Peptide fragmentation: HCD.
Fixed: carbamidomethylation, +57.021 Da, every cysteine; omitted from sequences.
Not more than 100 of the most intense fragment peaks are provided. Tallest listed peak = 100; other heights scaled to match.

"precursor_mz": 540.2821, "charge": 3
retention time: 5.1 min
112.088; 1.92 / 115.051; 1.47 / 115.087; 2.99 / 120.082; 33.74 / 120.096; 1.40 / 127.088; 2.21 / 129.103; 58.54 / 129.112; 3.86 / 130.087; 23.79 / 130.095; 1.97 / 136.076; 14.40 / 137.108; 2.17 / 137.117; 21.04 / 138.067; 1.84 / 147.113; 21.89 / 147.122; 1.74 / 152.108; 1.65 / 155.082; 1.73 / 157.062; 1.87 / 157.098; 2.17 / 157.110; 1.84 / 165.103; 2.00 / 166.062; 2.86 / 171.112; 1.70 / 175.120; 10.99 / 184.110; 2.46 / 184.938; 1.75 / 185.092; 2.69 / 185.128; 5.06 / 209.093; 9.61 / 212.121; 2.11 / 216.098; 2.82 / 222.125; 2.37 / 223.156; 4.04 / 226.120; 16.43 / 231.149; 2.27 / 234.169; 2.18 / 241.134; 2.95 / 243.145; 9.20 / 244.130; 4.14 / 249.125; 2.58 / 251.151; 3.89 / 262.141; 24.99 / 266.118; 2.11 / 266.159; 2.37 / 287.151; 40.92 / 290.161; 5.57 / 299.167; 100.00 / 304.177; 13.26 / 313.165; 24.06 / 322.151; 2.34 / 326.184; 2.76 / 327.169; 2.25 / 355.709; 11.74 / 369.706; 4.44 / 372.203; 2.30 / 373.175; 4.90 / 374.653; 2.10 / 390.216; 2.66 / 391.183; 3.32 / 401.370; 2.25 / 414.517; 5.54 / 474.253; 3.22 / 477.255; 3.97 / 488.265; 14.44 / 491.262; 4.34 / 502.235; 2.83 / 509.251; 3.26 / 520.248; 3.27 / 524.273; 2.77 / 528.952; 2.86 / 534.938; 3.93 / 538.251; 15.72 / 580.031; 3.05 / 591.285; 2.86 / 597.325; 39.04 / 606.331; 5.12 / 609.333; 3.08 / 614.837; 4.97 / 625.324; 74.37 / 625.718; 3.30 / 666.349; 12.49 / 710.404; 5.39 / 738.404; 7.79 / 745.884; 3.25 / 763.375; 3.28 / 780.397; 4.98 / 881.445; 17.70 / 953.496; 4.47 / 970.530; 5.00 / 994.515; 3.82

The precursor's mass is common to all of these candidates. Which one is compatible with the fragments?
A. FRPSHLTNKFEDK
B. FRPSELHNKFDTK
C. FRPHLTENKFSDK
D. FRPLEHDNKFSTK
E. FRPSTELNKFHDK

A fits best. Series b and y, matched ions: 17 for A, 3 for B, 4 for C, 2 for D and 4 for E.

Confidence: very high
Fragment matches: 112.088 = Imm-R-17 | 120.082 = Imm-F | 129.103 = y1-18 | 130.087 = y1-17 | 147.113 = y1 | 157.098 = int PS-28 | 185.092 = int PS | 216.098 = int TN | 223.156 = int HL-28 | 243.145 = int NK | 244.130 = y2-18 | 251.151 = int HL | 262.141 = y2 | 287.151 = b2-17 | 304.177 = b2 | 313.165 = b5^2 | 322.151 = int PSH | 369.706 = b6^2 | 373.175 = y3-18 | 390.216 = int NKF | 391.183 = y3 | 477.255 = b8^2 | 488.265 = b4 | 491.262 = y12^3 | 520.248 = y4-18 | 538.251 = y4 | 597.325 = a5 | 606.331 = b10-17^2 | 614.837 = b10^2 | 625.324 = b5 | 666.349 = y5 | 738.404 = b6 | 763.375 = y6-17 | 780.397 = y6 | 881.445 = y7 | 953.496 = b8 | 994.515 = y8